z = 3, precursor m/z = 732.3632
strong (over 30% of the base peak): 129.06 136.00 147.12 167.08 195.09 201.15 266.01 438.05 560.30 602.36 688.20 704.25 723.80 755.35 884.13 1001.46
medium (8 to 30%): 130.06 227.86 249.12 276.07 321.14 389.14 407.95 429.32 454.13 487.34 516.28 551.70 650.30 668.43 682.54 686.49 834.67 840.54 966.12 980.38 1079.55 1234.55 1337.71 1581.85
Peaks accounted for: [(147.12, "y1"), (276.07, "y2"), (389.14, "y3"), (980.38, "y8"), (1079.55, "y9"), (1337.71, "y11"), (840.54, "y15++"), (884.13, "y16++"), (1001.46, "y18++"), (195.09, "b2"), (266.01, "b3"), (429.32, "b4"), (129.06, "y1-H2O"), (167.08, "a2"), (516.28, "b5 or y5-NH3"), (136.00, "imm Y")]
First choice: GHAYSVTAAEEVQYRGSLEK
Chance of being right: 98%
Close rivals: none
PTMs: none | Monoisotopic mass: 2194.0655 Da | Precursor mass error: +1.1 ppm | Intensity explained: 44% | Backbone bonds with an ion: 10 of 19 | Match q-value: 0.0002 | Precursor neutral mass: 2194.068 Da

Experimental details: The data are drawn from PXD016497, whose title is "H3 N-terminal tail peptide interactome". organism=Xenopus laevis. Sample conditions: material: egg extract; extract: biotinylated H3.3 N-terminal tail peptide pull-down, streptavidin beads. The proteins had been digested by trypsin. Fragmentation was carried out by HCD, with Orbitrap Fusion as the instrument. MS2 resolution: low (0.5 m/z tolerance).